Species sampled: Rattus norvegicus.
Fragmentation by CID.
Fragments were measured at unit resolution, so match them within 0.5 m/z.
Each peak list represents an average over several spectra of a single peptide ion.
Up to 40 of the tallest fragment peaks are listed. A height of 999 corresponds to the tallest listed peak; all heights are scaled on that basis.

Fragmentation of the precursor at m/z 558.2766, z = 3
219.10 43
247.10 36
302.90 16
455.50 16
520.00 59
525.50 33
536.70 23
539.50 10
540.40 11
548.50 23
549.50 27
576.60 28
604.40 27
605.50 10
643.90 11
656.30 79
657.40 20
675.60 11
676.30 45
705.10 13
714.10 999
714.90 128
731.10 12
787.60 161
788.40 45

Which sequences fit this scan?
1. VFDC(+57.02)IEAYAPGFKR (near certain)

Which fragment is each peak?
604.40 (y5), 520.00 (y9++), 576.60 (y10++), 656.30 (y11++), 714.10 (y12++), 787.60 (y13++), 525.50 (y13+++), 247.10 (b2), 219.10 (a2), 605.50 (y5 isotope)

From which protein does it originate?
Pyridine nucleotide-disulfide oxidoreductase domain-containing protein 2 (Pyroxd2, Q68FT3), residues 483 to 496.

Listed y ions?
y5, y9, y10, y11, y12 and y13.

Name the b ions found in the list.
b2.